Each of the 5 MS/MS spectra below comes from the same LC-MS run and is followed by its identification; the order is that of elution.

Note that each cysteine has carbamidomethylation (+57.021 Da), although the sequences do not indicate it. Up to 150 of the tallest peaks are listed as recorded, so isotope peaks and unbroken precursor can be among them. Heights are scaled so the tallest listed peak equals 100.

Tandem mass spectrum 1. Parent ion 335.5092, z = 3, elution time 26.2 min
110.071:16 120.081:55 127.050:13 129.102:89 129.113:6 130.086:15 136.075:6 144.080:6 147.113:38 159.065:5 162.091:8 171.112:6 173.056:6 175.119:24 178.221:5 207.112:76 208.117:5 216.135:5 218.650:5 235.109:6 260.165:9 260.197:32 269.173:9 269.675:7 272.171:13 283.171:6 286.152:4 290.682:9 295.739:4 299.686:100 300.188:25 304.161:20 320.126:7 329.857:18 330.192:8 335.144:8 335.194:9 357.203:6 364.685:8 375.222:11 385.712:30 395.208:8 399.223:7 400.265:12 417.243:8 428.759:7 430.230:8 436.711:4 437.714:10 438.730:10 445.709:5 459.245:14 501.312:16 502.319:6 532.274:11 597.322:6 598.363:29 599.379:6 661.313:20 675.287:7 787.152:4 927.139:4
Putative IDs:
  SFGDPTKPR | firm
Fragment matches: [(120.081, "Imm-F"), (129.113, "Imm-R"), (173.056, "internal GD"), (175.119, "y1"), (207.112, "a2"), (208.117, "a2 isotope"), (235.109, "b2"), (272.171, "y2"), (290.682, "y5-H2O^2+"), (299.686, "y5^2+"), (300.188, "y5^2+ isotope"), (320.126, "internal FGD"), (357.203, "y6^2+"), (385.712, "y7^2+"), (400.265, "y3"), (459.245, "y8^2+"), (501.312, "y4"), (502.319, "y4 isotope"), (598.363, "y5")]

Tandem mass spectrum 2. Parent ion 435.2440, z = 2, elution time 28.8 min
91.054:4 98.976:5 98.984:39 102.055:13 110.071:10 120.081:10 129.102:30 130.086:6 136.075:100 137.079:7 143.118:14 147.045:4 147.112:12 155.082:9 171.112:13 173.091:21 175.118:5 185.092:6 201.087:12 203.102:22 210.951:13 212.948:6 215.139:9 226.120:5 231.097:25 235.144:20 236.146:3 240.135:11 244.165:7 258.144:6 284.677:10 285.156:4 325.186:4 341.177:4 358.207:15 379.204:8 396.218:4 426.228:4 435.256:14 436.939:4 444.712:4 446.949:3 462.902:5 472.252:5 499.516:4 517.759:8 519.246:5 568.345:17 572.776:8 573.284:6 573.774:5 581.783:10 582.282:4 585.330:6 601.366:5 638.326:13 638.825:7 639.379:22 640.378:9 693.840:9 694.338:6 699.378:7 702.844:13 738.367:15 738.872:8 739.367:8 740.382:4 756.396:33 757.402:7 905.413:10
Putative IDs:
  VANLNNPK | good
Fragment matches: [(129.102, "y1-H2O"), (130.086, "y1-NH3"), (143.118, "a2"), (147.112, "y1"), (171.112, "b2"), (244.165, "y2"), (285.156, "b3"), (341.177, "y3-NH3"), (358.207, "y3"), (472.252, "y4"), (585.330, "y5"), (699.378, "y6")]

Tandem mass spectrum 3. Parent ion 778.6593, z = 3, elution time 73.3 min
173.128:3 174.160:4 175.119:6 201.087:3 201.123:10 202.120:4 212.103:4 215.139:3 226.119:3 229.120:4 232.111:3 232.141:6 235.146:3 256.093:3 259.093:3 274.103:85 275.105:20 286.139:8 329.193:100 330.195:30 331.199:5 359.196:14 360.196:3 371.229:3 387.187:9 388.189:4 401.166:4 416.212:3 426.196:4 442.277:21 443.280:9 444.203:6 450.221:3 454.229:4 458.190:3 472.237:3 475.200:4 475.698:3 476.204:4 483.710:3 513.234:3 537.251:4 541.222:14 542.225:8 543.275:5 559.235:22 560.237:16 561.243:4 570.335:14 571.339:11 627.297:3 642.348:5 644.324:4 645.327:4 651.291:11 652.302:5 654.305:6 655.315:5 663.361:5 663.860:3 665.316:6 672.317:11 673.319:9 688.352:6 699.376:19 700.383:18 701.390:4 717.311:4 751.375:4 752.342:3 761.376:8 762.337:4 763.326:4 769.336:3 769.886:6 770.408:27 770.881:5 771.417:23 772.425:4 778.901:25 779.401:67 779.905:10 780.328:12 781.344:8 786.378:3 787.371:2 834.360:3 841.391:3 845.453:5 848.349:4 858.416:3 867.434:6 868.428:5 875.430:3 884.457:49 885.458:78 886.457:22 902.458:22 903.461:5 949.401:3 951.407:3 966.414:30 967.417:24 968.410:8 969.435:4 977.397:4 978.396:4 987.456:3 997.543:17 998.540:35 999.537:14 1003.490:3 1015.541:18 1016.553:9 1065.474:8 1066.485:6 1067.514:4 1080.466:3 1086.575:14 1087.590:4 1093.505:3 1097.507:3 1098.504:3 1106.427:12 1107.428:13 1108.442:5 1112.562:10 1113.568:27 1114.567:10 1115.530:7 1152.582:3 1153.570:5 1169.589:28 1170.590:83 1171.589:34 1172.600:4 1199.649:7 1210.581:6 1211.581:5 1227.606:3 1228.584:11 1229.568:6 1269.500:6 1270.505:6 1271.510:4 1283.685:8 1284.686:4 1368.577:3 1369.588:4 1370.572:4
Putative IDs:
  NKTEEDMEEYVWENSSSEK | good
Fragment matches: [(226.119, "b2-NH3"), (450.221, "y4"), (475.200, "y8-NH3^2+"), (475.698, "y8-NH3^2+ isotope"), (476.204, "y8-NH3^2+ 2nd isotope"), (483.710, "y8^2+"), (537.251, "y5"), (651.291, "y6"), (717.311, "b6"), (762.337, "y7-H2O"), (780.328, "y7"), (848.349, "b7"), (949.401, "y8-NH3"), (966.414, "y8"), (967.417, "y8 isotope"), (977.397, "b8"), (978.396, "b8 isotope"), (1065.474, "y9"), (1066.485, "y9 isotope"), (1106.427, "b9"), (1107.428, "b9 isotope"), (1269.500, "b10"), (1270.505, "b10 isotope"), (1271.510, "b10 2nd isotope"), (1368.577, "b11"), (1369.588, "b11 isotope")]
Looks chimeric with: TGDLGDINAEQLPGR, charge 2, m/z 778.39; its peaks: y1 175.119, y2 232.141, b3 274.103, y3 329.193, b4 387.187, y4 442.277, b6 559.235, y5 570.335, b7 672.317, y6 699.376, y8 884.457, y9 997.543, y10 1112.562, y11 1169.589

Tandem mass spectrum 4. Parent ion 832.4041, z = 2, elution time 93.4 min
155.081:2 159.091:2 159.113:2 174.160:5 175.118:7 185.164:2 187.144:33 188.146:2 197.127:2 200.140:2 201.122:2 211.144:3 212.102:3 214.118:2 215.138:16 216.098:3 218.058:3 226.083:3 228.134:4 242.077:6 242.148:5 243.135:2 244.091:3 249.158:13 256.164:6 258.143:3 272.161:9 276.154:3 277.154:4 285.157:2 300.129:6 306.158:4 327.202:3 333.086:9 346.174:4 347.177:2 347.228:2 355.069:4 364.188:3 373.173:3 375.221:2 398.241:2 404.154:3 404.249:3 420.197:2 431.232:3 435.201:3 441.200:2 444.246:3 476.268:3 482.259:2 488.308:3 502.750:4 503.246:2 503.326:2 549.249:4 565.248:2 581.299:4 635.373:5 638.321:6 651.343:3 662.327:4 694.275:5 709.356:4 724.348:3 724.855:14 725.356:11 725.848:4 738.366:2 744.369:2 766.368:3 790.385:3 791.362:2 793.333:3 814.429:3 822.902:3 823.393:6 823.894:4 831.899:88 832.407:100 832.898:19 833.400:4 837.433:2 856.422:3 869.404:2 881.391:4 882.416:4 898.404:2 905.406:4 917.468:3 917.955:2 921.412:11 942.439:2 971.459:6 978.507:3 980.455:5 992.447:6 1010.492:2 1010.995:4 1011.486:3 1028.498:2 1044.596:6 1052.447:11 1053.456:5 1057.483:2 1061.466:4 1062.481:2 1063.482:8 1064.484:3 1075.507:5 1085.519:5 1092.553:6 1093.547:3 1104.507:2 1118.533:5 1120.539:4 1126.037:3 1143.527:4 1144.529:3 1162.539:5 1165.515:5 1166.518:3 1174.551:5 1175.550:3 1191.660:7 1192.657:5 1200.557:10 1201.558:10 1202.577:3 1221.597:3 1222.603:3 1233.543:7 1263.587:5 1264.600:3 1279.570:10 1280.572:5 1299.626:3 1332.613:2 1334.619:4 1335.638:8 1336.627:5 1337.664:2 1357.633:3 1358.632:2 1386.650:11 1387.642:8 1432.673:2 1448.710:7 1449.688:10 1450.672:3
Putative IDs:
  TLGINLMQVETECR | good
Fragment matches: [(175.118, "y1"), (187.144, "a2"), (188.146, "a2 isotope"), (197.127, "b2-H2O"), (215.138, "b2"), (272.161, "b3"), (285.157, "internal GIN"), (398.241, "internal LGIN"), (482.259, "b5-NH3"), (565.248, "y4"), (694.275, "y5"), (793.333, "y6"), (823.393, "prec-H2O^2+"), (823.894, "prec-H2O^2+ isotope"), (832.407, "prec^2+"), (921.412, "y7"), (1052.447, "y8"), (1053.456, "y8 isotope"), (1165.515, "y9"), (1166.518, "y9 isotope"), (1279.570, "y10"), (1280.572, "y10 isotope"), (1432.673, "y12-NH3"), (1449.688, "y12")]
Looks chimeric with: YISVGYVDDTEFVR, charge 2, m/z 831.90; its peaks: b2 277.154, b3 364.188, y5 651.343, y6 766.368, y9 1143.527, y10 1200.557, y12 1386.650

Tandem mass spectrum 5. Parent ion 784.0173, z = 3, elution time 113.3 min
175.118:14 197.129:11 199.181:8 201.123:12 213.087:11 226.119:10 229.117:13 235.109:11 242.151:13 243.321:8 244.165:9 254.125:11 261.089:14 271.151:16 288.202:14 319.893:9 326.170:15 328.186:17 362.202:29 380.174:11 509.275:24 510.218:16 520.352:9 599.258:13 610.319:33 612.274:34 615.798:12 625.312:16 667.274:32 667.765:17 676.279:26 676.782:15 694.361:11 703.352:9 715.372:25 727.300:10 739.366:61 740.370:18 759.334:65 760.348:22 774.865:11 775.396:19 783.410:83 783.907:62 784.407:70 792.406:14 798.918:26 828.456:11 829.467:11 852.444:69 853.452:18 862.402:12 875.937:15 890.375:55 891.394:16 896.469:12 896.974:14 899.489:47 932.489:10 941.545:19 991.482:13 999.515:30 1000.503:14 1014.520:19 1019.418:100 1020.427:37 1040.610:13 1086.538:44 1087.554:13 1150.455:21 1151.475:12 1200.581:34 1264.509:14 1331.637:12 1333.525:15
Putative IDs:
  NRPDEFMEMNSFIETFSQK | firm
Fragment matches: [(213.087, "internal PD"), (235.109, "internal SF"), (254.125, "b2-NH3"), (261.089, "internal ME"), (271.151, "b2"), (362.202, "y3"), (380.174, "b6^2+"), (509.275, "y4"), (510.218, "b8^2+"), (610.319, "y5"), (612.274, "b5"), (667.274, "b11-H2O^2+"), (667.765, "b11-NH3^2+"), (676.279, "b11^2+"), (676.782, "b11^2+ isotope"), (739.366, "y6"), (740.370, "y6 isotope"), (759.334, "b6"), (852.444, "y7"), (853.452, "y7 isotope"), (890.375, "b7"), (999.515, "y8"), (1019.418, "b8"), (1020.427, "b8 isotope"), (1086.538, "y9"), (1150.455, "b9"), (1200.581, "y10"), (1264.509, "b10"), (1331.637, "y11"), (1333.525, "b11-H2O")]

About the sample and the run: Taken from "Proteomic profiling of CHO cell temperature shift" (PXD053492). Species sampled: Cricetulus griseus. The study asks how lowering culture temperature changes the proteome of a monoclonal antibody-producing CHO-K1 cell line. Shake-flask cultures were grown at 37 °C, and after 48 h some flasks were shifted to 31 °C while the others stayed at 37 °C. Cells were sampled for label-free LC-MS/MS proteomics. Sample conditions: strain: CHO-K1 (monoclonal antibody producing); material: cells; medium: SFM-II; treatment: 37 °C (no shift). The protein sample was treated with trypsin for digestion. Measured on Orbitrap Eclipse (HCD).